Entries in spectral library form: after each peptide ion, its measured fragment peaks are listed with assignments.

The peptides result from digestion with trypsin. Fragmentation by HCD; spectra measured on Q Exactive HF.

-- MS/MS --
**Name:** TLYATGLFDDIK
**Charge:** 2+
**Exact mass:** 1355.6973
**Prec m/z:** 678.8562
       M/Z  intensity      label
================================
   143.118          8 internal GL-CO
   147.113          6         y1
   171.113          5 internal GL
   187.145        100         a2
   207.114          9 internal YA-CO
   210.080         11
   215.140         40         b2
   225.899         10
   228.135         11
   232.063          5
   235.108          9 internal YA
   244.131          7
   249.161          5
   254.151          8
   260.198          7         y2
   289.088          4
   378.202          8         b3
   444.287          7
   452.259          7
   552.387          6
   596.308          5
   637.315         11         y5
   644.817         15
   645.811         10
   660.844         75
   661.504          6
   662.823         49
   729.419         23
   730.432         12
   807.422         25         y7
   842.508         17
   883.386          5
   908.479         28         y8
   955.596          9
   979.509         25         y9
   981.502          8
  1140.643          5
  1142.578         45        y10
Match confidence: confident, 99%

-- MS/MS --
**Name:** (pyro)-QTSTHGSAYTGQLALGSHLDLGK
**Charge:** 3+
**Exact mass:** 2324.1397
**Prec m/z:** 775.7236
       M/Z  intensity      label
================================
   163.032          6
   210.079         10
   225.906         10
   232.062        100
   317.218          6         y3
   319.139          5
   353.358          4
   357.623          4
   432.246          8         y4
   470.276          5
   500.210          5 b10-H2O^2+
   509.207          6     b10^2+
   510.230          9         a5
   513.421          5
   528.721          7 b11-H2O^2+
   538.231          6         b5
   583.863          7
   623.312          9
   658.306          8     b13^2+
   753.320         18         b8
   826.443         30         y8
   916.378         21         b9
   939.526         26         y9
   999.430          7    b10-H2O
  1010.568         22        y10
  1017.420          8        b10
  1074.455          7        b11
  1123.655         10        y11
  1202.506         31        b12
  1315.615          7        b13
  1386.658          6
  2157.660          6
  2204.083          6
Match confidence: confident, 99%